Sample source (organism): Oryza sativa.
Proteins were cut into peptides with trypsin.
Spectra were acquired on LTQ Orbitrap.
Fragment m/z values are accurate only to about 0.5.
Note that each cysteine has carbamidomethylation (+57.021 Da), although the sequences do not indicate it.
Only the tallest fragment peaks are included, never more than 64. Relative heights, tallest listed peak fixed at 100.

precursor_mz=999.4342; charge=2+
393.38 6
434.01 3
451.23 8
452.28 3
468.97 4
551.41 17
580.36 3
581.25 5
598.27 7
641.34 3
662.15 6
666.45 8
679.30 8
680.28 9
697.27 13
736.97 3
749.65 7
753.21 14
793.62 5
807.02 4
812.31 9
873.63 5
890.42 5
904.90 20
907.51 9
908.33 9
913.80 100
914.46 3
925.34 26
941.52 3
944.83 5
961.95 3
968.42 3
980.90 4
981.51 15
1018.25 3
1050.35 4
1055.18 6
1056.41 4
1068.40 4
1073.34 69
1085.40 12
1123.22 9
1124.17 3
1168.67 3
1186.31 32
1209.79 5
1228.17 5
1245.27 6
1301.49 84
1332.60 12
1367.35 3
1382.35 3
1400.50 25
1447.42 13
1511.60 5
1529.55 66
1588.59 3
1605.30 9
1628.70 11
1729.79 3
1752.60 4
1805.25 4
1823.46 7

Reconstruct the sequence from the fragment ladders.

The precursor sits at m/z 999.4342 with charge 2+, so the neutral mass is 1996.854 Da.

y series, read from the C-terminus, starting from water plus a proton (19.018):
y(n) 393.38: +374.36 = residues left unassigned
y(n) 551.41: +158.03 = a mass that would fit A + S, or G + T
y(n) 666.45: +115.04 = D
y(n) 753.21: +86.76 = S
y(n) 1073.34: +320.13 = a mass that would fit C(+57.02) + C(+57.02)
y(n) 1186.31: +112.97 = L/I
y(n) 1301.49: +115.18 = D
y(n) 1400.50: +99.01 = V
y(n) 1529.55: +129.05 = E
y(n) 1628.70: +99.15 = V
y(n) 1729.79: +101.09 = T
How far from the last y ion to MH+? 268.07 = a mass that would fit H + M

Take a proton (1.007) as the start and read the b series from the N-terminus:
b(n) 468.97: +467.96 = residues left unassigned
b(n) 598.27: +129.30 = E
b(n) 697.27: +99.00 = V
b(n) 812.31: +115.04 = D
b(n) 925.34: +113.03 = L/I
b(n) 1085.40: +160.06 = C(+57.02)
b(n) 1245.27: +159.87 = C(+57.02)
b(n) 1332.60: +87.33 = S
b(n) 1447.42: +114.82 = D
b(n) 1605.30: +157.88 = a mass that would fit A + S, or G + T
b(n) 1752.60: +147.30 = F
(MH+ - H2O) less the final b ion: 227.25 = a mass that would fit A + R, or K/Q + V, or L/I + N

What the steps support is [268.07 Da]TVEVDLCCSD[157.88 Da]F[227.25 Da]; they leave the rest open. L stands for leucine or isoleucine, which have the same mass.

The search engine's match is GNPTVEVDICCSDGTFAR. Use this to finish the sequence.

GNP weighs 268.117, for the gap of 268.07.
GT weighs 158.069, for the gap of 157.88.
AR weighs 227.138, for the gap of 227.25.
The whole peptide comes to 1996.862 Da, against 1996.854 measured.

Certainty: confident
Matched peaks:
| m/z | ion |
|---|---|
| 393.38 | y_3 |
| 451.23 | b_5-H2O |
| 468.97 | b_5 |
| 551.41 | y_5 |
| 580.36 | b_6-H2O |
| 581.25 | b_6-NH3 |
| 598.27 | b_6 |
| 666.45 | y_6 |
| 679.30 | b_7-H2O |
| 680.28 | b_7-NH3 |
| 697.27 | b_7 |
| 753.21 | y_7 |
| 812.31 | b_8 |
| 904.90 | y_16-H2O^2+ |
| 907.51 | b_9-H2O |
| 908.33 | b_9-NH3 |
| 913.80 | y_16^2+ |
| 925.34 | b_9 |
| 1055.18 | y_9-H2O |
| 1068.40 | b_10-NH3 |
| 1073.34 | y_9 |
| 1085.40 | b_10 |
| 1186.31 | y_10 |
| 1245.27 | b_11 |
| 1301.49 | y_11 |
| 1332.60 | b_12 |
| 1400.50 | y_12 |
| 1447.42 | b_13 |
| 1511.60 | y_13-H2O |
| 1529.55 | y_13 |
| 1588.59 | b_15-NH3 |
| 1605.30 | b_15 |
| 1628.70 | y_14 |
| 1729.79 | y_15 |
| 1752.60 | b_16 |